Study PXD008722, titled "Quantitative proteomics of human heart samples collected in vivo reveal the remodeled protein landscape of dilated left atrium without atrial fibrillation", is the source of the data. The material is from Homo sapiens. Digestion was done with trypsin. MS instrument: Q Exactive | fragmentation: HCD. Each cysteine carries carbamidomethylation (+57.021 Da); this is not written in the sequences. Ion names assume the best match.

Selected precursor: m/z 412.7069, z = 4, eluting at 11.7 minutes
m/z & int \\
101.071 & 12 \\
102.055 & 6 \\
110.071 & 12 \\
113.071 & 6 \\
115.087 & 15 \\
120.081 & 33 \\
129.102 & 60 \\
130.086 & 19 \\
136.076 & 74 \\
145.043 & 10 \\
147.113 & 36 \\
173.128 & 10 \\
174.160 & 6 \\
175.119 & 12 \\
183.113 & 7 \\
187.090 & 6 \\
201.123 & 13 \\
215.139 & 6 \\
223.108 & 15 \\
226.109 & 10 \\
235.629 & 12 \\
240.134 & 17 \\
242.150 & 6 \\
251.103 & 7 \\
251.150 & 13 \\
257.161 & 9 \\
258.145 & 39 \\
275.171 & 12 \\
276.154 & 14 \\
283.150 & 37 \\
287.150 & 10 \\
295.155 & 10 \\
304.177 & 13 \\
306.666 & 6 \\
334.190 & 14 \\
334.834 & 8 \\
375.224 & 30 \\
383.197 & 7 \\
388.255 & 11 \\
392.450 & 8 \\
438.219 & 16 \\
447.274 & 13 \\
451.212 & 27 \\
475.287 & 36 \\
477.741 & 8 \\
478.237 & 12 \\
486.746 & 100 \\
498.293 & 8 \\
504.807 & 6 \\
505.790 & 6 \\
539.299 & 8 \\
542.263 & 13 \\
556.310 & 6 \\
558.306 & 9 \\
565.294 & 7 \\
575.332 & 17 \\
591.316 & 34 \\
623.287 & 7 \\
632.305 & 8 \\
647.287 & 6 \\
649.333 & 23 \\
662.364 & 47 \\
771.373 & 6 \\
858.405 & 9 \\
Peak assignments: y1 (175.119), y8²⁺ (438.219), y9²⁺ (486.746), b2 (304.177), b3 (451.212), b3²⁺ (226.109), y7-NH3 (771.373), y8-NH3 (858.405), y9-H2O²⁺ (477.741), y9-NH3²⁺ (478.237), y10-NH3²⁺ (542.263), b2-NH3 (287.150), Imm-Q (101.071), Imm-E (102.055), Imm-F (120.081)
Top hit: FRM(ox)PQPSSGRESPR
Conf.: 0.90
Modifications: oxidation on M3
Formula: C68H110N24O22S
Error: +2.3 ppm
Explained intensity: 27%
Taxon: Homo sapiens